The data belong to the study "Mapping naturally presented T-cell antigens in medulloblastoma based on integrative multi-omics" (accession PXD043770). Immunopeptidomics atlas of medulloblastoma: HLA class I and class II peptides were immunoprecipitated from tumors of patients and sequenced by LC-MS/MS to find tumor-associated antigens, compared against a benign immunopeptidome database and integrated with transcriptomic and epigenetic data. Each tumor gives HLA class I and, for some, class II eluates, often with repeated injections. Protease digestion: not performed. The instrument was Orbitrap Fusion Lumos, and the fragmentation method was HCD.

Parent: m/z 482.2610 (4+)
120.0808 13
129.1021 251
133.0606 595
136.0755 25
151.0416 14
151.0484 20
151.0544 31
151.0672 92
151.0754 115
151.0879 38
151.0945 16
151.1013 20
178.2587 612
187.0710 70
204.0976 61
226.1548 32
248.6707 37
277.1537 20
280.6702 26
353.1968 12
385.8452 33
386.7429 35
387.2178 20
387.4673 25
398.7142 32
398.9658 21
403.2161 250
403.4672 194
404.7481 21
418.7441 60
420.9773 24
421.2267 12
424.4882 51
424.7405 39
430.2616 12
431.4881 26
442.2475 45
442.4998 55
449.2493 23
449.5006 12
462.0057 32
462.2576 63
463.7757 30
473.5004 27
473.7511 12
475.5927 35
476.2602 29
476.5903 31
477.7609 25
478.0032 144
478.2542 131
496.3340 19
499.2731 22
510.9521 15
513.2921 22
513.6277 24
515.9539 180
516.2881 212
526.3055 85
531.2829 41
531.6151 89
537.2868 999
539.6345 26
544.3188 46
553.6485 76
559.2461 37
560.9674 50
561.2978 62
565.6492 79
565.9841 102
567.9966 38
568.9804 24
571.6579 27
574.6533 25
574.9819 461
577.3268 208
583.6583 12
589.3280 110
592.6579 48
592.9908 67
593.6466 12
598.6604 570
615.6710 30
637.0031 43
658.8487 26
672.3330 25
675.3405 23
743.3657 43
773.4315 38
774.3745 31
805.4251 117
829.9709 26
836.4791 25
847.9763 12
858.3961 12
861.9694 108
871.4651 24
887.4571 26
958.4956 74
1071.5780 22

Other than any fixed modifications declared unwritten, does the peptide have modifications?
Yes, namely oxidation on M2.

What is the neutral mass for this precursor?
1925.015 Da, where the mass equals 4 times (m/z − 1.00728).

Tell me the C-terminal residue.
Asparagine (N)

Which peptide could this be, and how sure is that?
RM(ox)KKYLSKTGREDIAN (very strong, 99%)

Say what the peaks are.
y1 = 133.0606, imm. Y = 136.0755, y2-NH3 = 187.0710, y2 = 204.0976, int. YL = 277.1537, b4++ = 280.6702, b5-H2O++ = 353.1968, b6++ = 418.7441, b7++ = 462.2576, precursor-H2O++++ = 477.7609, precursor-NH3++++ = 478.0032, precursor-NH3++++ 13C = 478.2542, b4-CH4SO = 496.3340, b8++ = 526.3055, b13+++ = 537.2868, b14+++ = 574.9819, b15+++ = 598.6604, y12-NH3++ = 675.3405, y7 = 774.3745, b13++ = 805.4251, b6 = 836.4791, y8-NH3 = 858.3961, b14++ = 861.9694

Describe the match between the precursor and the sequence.
Expected m/z 482.2611; deviation -0.2 ppm.

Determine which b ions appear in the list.
b4, b6, b7, b8, b13, b14 and b15.

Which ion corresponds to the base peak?
m/z 537.2868 is labelled b13+++, which refers to the first 13 residues (RMKKYLSKTGRED), charge 3+.